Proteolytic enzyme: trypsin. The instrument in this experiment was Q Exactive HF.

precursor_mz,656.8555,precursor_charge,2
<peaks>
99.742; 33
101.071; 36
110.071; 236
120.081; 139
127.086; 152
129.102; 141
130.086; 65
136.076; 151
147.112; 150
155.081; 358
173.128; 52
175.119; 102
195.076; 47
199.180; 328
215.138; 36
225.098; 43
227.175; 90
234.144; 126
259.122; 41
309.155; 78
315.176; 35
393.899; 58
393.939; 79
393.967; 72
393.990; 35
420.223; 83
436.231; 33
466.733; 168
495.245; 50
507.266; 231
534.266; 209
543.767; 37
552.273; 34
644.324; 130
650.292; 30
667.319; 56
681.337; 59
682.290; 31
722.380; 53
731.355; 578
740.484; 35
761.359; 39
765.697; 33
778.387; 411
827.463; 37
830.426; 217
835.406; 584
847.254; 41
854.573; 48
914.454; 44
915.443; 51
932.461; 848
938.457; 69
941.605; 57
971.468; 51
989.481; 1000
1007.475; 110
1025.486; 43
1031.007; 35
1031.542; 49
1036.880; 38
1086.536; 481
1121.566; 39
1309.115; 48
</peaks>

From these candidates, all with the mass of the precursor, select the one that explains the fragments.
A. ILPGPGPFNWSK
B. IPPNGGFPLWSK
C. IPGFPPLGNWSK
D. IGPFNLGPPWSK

A - ILPGPGPFNWSK. Looking at matched b and y ions, we get 14 for A, 3 for B, 4 for C and 3 for D.

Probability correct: 99%
Annotated peaks: immonium F 120.081, int. PG-CO 127.086, y1-H2O 129.102, y1-NH3 130.086, y1 147.112, int. PG 155.081, a2 199.180, b2 227.175, y2 234.144, int. PGPG 309.155, y3 420.223, y8(2+) 466.733, y9(2+) 495.245, y4 534.266, y10(2+) 543.767, y5 681.337, y6-NH3 761.359, y6 778.387, y7 835.406, y8-H2O 914.454, y8 932.461, y9-H2O 971.468, y9 989.481, y10 1086.536